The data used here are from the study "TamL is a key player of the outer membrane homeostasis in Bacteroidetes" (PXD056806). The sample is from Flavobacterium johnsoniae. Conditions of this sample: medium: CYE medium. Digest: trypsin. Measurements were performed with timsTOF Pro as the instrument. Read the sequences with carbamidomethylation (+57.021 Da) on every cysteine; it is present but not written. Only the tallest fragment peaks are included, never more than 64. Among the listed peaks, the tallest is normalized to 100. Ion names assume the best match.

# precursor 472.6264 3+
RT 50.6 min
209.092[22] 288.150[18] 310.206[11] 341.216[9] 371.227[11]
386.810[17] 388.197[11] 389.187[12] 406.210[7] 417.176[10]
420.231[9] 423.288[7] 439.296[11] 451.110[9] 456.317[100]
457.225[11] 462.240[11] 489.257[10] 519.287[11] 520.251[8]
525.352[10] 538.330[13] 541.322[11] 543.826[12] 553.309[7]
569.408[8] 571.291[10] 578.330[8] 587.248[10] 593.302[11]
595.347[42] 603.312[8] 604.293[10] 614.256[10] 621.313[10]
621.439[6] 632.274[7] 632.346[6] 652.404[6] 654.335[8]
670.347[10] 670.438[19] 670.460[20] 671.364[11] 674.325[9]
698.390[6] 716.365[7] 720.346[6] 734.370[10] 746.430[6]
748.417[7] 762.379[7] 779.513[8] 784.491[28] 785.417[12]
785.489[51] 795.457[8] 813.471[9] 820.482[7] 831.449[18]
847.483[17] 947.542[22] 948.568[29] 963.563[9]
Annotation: y4 = 456.32, y5 = 569.41, y6 = 670.46, y7 = 784.49, y8 = 947.54, y9^2+ = 538.33, y10^2+ = 595.35, b3 = 341.22, b6 = 746.43, b7 = 847.48, y4-17 = 439.30, int. NKY = 406.21, int. NKYN = 520.25
Match: IINKYNTIPLVK
Confidence: near certain
Formula: C67H114N16O17 | Theoretical neutral mass: 1414.8548 Da | Mass error: +1.8 ppm | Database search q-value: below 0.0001 | Residues whose order the peaks leave open: P9-K12